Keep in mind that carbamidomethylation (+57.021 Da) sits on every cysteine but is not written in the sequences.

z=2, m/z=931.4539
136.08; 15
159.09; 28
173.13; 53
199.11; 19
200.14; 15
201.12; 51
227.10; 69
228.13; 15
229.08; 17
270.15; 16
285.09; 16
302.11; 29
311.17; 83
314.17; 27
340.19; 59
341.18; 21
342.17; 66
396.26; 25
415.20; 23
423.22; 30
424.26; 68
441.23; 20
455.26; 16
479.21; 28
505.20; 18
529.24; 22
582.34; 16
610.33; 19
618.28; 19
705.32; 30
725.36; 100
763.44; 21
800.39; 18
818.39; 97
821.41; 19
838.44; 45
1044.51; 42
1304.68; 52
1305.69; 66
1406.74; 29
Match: TVYDPEIPVNIWDLGM
Confidence: 80%
Observed mass: 1860.893 Da
What each peak is:
ion	m/z
immonium Y	136.08
immonium W	159.09
a2	173.13
b2	201.12
internal PVN	311.17
internal PEI	340.19
internal IWD	415.20
internal IPVN	424.26
b4	479.21
internal YDPE	505.20
internal NIWD	529.24
internal PVNIW	610.33
b6	705.32
internal PVNIWD	725.36
b7-18	800.39
b7	818.39
y9	1044.51

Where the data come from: Organism(s): Segatella baroniae B14. Protein cleavage by trypsin. Setup: Q Exactive HF, HCD.